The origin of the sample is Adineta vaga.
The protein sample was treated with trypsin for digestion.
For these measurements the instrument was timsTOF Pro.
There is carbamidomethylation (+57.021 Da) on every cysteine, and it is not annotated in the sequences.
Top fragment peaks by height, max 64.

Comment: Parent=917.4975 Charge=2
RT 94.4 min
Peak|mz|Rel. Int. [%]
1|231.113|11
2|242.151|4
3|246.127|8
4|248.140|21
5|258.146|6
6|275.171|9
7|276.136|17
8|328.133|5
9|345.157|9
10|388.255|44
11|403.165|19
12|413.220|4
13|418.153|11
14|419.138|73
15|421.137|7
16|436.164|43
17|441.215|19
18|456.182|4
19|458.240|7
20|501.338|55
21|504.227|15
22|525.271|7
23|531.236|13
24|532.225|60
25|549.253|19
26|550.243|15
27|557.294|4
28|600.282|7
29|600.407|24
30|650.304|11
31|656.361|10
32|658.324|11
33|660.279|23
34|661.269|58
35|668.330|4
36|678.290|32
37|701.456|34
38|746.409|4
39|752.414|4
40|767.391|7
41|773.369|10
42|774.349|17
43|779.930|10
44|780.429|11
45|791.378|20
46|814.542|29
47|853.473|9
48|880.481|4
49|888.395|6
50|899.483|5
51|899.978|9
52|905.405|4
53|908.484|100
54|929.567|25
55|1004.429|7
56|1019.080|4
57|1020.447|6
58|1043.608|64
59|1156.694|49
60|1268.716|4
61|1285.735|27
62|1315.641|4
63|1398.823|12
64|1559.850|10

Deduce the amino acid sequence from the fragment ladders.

The precursor is at m/z 917.4975, its charge is 2+, and its neutral mass is 1832.980 Da.

y series | from C-terminus | start H2O + H+ (19.018):
y2 275.171: +256.153 = tentatively K + Q, order unknown
y3 388.255: +113.084 = L/I
y4 501.338: +113.083 = L/I
y5 600.407: +99.069 = V
y6 701.456: +101.049 = T
y7 814.542: +113.086 = L/I
y8 929.567: +115.025 = D
y9 1043.608: +114.041 = N
y10 1156.694: +113.086 = L/I
y11 1285.735: +129.041 = E
y12 1398.823: +113.088 = L/I
Spacing between the final y ion and MH+: 435.16 = a gap of unknown composition

Reading the b ions from the N-terminus, with a proton (1.007) as the start:
b2 276.136: +275.129 = tentatively F + Q, or K + M(+15.99), order unknown
b3 436.164: +160.028 = C(+57.02)
b4 549.253: +113.089 = L/I
b5 678.290: +129.037 = E
b6 791.378: +113.088 = L/I
b8 1020.447: +229.069 = tentatively D + N, order unknown

These steps get as far as [275.129 Da]CLELNDLTVLL[256.153 Da], leaving the gaps open. L is written for L/I.

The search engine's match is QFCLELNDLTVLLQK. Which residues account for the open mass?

- QF: calculated 275.127, observed 275.129
- QK: calculated 256.154, observed 256.153
The peptide's calculated mass is 1832.971 Da.

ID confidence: almost certain
Annotation:
m/z 242.151: LQ internal
m/z 248.140: a2
m/z 258.146: y2-NH3
m/z 275.171: y2
m/z 276.136: b2
m/z 388.255: y3
m/z 403.165: CLE internal
m/z 418.153: b3-H2O
m/z 419.138: b3-NH3
m/z 436.164: b3
m/z 501.338: y4
m/z 531.236: b4-H2O
m/z 532.225: b4-NH3
m/z 549.253: b4
m/z 600.407: y5
m/z 660.279: b5-H2O
m/z 661.269: b5-NH3
m/z 678.290: b5
m/z 701.456: y6
m/z 773.369: b6-H2O
m/z 774.349: b6-NH3
m/z 779.930: y13++
m/z 780.429: y13++ iso1
m/z 791.378: b6
m/z 814.542: y7
m/z 853.473: y14++
m/z 888.395: b7-NH3
m/z 908.484: prec-H2O++
m/z 929.567: y8
m/z 1020.447: b8
m/z 1043.608: y9
m/z 1156.694: y10
m/z 1268.716: y11-NH3
m/z 1285.735: y11
m/z 1315.641: b11-H2O
m/z 1398.823: y12